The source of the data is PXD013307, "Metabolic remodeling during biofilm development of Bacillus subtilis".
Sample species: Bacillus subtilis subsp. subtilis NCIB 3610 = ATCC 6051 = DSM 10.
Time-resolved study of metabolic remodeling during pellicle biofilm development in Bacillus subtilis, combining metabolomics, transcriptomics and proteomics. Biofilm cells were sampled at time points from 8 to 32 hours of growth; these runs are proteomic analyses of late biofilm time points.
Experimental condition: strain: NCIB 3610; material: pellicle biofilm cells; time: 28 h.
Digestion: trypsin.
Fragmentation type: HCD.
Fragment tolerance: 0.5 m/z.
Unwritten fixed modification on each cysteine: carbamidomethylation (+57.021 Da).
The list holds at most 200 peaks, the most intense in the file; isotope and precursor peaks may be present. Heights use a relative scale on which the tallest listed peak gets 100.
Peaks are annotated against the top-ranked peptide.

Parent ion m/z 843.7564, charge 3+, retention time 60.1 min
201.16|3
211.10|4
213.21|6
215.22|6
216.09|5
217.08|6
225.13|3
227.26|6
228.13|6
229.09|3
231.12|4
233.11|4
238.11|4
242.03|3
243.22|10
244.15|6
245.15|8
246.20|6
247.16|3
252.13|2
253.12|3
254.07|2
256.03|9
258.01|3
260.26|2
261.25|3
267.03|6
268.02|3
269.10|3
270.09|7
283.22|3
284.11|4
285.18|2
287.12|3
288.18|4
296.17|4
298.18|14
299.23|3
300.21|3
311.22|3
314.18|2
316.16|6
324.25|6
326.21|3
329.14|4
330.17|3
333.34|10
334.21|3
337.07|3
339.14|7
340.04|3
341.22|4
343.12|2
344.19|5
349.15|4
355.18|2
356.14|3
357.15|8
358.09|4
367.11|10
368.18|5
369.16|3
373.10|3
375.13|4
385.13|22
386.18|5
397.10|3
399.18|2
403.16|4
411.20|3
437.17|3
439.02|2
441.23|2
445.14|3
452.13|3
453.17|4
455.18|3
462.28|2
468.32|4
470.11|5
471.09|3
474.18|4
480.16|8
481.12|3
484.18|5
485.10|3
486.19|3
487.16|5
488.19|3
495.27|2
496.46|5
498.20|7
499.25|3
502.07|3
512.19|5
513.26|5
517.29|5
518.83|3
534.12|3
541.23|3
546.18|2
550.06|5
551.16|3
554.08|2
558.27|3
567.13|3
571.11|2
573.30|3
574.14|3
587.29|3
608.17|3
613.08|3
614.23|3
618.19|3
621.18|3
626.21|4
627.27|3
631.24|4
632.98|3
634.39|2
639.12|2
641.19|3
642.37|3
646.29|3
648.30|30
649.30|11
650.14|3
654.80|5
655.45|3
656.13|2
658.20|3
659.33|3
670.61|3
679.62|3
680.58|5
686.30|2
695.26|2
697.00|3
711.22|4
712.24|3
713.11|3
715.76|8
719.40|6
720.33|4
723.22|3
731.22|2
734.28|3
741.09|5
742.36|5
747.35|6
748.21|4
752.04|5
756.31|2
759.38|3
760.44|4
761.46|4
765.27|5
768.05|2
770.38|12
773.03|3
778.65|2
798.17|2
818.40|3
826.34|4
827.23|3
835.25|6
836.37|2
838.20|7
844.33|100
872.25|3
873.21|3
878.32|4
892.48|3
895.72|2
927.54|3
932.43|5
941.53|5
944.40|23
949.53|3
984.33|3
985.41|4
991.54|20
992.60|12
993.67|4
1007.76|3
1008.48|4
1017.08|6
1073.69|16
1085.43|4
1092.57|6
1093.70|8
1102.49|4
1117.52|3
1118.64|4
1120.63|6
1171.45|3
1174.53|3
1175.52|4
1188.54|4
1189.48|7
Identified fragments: 238.11 b3-H2O; 256.03 b3; 333.34 y3; 367.11 b4-H2O; 385.13 b4; 386.18 b4+i; 462.28 y4-H2O; 498.20 b5; 499.25 b5+i; 626.21 b6; 648.30 y6; 649.30 y6+i; 654.80 b11^2; 719.40 b12^2; 747.35 y7; 773.03 y13^2; 818.40 b14^2; 872.25 b8; 873.21 b8+i; 941.53 b16^2; 985.41 b9; 991.54 y9; 992.60 y9+i; 1092.57 y10; 1171.45 b10
Putative peptide: PGTEIQDMIWHETPFVPAFSVK (very strong, 99%)
Modifications: none | Calculated monoisotopic mass: 2528.2410 Da | Share of listed intensity explained: 20% | Backbone bonds with an ion: 14 of 21 | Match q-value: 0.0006 | Species: Bacillus subtilis | Residues whose order the peaks leave open: P1-T3, D7-M8, P17-F19, S20-K22